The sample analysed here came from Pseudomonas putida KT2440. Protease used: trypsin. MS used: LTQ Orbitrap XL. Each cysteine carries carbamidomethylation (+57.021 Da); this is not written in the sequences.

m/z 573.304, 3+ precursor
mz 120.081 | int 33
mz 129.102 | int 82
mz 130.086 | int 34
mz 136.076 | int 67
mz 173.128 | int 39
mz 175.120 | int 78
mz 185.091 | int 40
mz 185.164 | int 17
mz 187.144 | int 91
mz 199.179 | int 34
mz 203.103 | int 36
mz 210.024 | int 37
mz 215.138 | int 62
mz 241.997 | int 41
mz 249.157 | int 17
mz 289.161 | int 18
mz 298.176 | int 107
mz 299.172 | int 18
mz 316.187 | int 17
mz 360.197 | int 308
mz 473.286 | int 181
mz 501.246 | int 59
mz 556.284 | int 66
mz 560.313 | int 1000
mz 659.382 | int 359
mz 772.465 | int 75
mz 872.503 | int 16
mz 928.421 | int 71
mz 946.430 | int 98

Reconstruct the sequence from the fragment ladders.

Precursor: m/z 573.304; charge: 3+; neutral mass: 1716.890 Da.

The y series is read from the C-terminus and starts from water plus a proton (19.018):
y1 175.120: +156.102 = R
y2 289.161: +114.041 = N
y3 360.197: +71.036 = A
y4 473.286: +113.089 = L/I
y5 560.313: +87.027 = S
y6 659.382: +99.069 = V
y7 772.465: +113.083 = L/I
Gap between the last y ion and the whole peptide (MH+): 945.43 = a gap, left open

The b series is read from the N-terminus and starts from a proton (1.007):
b2 203.103: +202.096 = a mass that would fit A + M, or T + T
b3 316.187: +113.084 = L/I
b? 946.430: +630.243 = a gap, left open

What the steps support is <gap 202.096>L<gap 630.243>LVSLANR; they leave the rest open. Read L as L or I.

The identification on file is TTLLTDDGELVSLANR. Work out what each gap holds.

TT weighs 202.095, for the gap of 202.096.
LTDDGE weighs 630.250, for the gap of 630.243.
The whole peptide comes to 1716.889 Da, against 1716.890 measured.

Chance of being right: 99%
Explained peaks: 175.120 [y1], 289.161 [y2], 360.197 [y3], 473.286 [y4], 560.313 [y5], 659.382 [y6], 772.465 [y7], 203.103 [b2], 316.187 [b3], 946.430 [b9], 185.091 [b2-H2O], 298.176 [b3-H2O], 928.421 [b9-H2O], 187.144 [int. TL-CO], 215.138 [int. TL], 299.172 [int. LAN]